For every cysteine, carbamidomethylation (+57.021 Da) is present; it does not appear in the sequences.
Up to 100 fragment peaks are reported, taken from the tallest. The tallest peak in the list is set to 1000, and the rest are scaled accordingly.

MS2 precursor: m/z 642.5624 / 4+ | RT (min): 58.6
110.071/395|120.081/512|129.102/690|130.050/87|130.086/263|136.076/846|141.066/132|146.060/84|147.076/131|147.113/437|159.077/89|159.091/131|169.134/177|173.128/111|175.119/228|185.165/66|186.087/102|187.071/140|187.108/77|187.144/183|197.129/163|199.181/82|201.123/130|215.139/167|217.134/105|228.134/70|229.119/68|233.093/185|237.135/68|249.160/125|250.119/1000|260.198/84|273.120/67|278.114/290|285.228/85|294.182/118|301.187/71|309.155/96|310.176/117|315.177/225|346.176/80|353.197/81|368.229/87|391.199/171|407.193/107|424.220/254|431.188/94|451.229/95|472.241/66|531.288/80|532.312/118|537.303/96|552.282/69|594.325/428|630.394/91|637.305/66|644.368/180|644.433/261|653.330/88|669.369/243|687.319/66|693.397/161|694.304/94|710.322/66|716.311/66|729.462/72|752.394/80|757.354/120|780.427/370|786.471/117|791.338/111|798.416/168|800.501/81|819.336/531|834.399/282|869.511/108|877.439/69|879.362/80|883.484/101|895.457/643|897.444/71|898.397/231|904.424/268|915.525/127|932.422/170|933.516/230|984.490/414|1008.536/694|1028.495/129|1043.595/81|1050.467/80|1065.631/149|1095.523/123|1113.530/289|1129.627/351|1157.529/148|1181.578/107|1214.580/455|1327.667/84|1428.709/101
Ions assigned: 110.071 [imm(H)] | 120.081 [imm(F)] | 129.102 [y1-H2O] | 130.086 [y1-NH3] | 147.113 [y1] | 159.091 [imm(W)] | 186.087 [b2] | 201.123 [y4-NH3(2+)] | 260.198 [y2] | 273.120 [int(NAS)] | 346.176 [int(PFT)] | 391.199 [y7-NH3(2+)] | 532.312 [y5] | 637.305 [b6] | 669.369 [y6] | 798.416 [y7] | 984.490 [y8] | 1095.523 [y9-H2O] | 1113.530 [y9] | 1214.580 [y10] | 1327.667 [y11] | 1428.709 [y12]
Leading candidate: NANTHVSNGPFTLTEWEHNASIK
Chance of being right: 99%
Precursor mass error: +0.2 ppm; Bond coverage: 12 of 22; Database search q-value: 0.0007

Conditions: Proteins were proteolysed with trypsin. Instrument used: Orbitrap Exploris 480.